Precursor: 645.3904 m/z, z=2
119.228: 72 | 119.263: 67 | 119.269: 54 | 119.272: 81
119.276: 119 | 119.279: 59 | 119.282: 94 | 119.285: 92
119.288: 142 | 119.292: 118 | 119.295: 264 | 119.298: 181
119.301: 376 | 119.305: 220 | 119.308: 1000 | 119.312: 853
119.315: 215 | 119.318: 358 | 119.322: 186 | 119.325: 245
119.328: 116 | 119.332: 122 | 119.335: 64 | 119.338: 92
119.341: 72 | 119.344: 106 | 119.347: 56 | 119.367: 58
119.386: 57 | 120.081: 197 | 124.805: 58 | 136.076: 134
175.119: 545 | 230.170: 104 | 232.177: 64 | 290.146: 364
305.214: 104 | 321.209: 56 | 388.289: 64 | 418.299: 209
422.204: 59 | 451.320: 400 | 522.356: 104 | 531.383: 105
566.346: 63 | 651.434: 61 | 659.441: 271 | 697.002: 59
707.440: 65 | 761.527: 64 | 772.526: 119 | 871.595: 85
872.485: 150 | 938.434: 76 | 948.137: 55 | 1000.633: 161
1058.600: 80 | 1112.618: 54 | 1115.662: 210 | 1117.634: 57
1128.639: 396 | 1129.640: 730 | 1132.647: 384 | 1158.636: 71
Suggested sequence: [TMTpro]-LLQLVEDR (prob. 99%)
Mods: a TMTpro tag on the N-terminus; Molecular formula: C51[13C]7H101N13[15N]2O17; Calculated monoisotopic mass: 1288.7675 Da; Error: -1.0 ppm; Share of listed intensity explained: 21%; Bond coverage: 7 of 7; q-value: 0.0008; From protein: Probable ATP-dependent RNA helicase DDX5 (Ddx5, Q61656); Location: 471-478; Species: Mus musculus; Neutral mass: 1288.766 Da; Residues the ladder does not order: none
Annotation:
119.228: 72 "unassigned" | 119.263: 67 "unassigned" | 119.269: 54 "unassigned" | 119.272: 81 "unassigned"
119.276: 119 "unassigned" | 119.279: 59 "unassigned" | 119.282: 94 "unassigned" | 119.285: 92 "unassigned"
119.288: 142 "unassigned" | 119.292: 118 "unassigned" | 119.295: 264 "unassigned" | 119.298: 181 "unassigned"
119.301: 376 "unassigned" | 119.305: 220 "unassigned" | 119.308: 1000 "unassigned" | 119.312: 853 "unassigned"
119.315: 215 "unassigned" | 119.318: 358 "unassigned" | 119.322: 186 "unassigned" | 119.325: 245 "unassigned"
119.328: 116 "unassigned" | 119.332: 122 "unassigned" | 119.335: 64 "unassigned" | 119.338: 92 "unassigned"
119.341: 72 "unassigned" | 119.344: 106 "unassigned" | 119.347: 56 "unassigned" | 119.367: 58 "unassigned"
119.386: 57 "unassigned" | 120.081: 197 "unassigned" | 124.805: 58 "unassigned" | 136.076: 134 "unassigned"
175.119: 545 "y1" | 230.170: 104 "unassigned" | 232.177: 64 "unassigned" | 290.146: 364 "y2"
305.214: 104 "intact tag" | 321.209: 56 "unassigned" | 388.289: 64 "unassigned" | 418.299: 209 "b1"
422.204: 59 "unassigned" | 451.320: 400 "unassigned" | 522.356: 104 "unassigned" | 531.383: 105 "b2"
566.346: 63 "unassigned" | 651.434: 61 "unassigned" | 659.441: 271 "b3" | 697.002: 59 "unassigned"
707.440: 65 "unassigned" | 761.527: 64 "unassigned" | 772.526: 119 "b4" | 871.595: 85 "b5"
872.485: 150 "y7" | 938.434: 76 "unassigned" | 948.137: 55 "unassigned" | 1000.633: 161 "b6"
1058.600: 80 "unassigned" | 1112.618: 54 "unassigned" | 1115.662: 210 "b7" | 1117.634: 57 "unassigned"
1128.639: 396 "unassigned" | 1129.640: 730 "unassigned" | 1132.647: 384 "unassigned" | 1158.636: 71 "unassigned"

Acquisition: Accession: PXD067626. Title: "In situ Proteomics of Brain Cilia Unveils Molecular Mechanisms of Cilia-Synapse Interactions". Source species: Mus musculus. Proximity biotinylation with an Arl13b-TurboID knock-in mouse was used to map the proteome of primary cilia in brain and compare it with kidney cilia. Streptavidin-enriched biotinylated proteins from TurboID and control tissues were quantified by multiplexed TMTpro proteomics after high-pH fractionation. Recorded for this sample: extract: streptavidin-enriched biotinylated proteins. Protein cleavage by trypsin. Tandem mass spectra were obtained by HCD.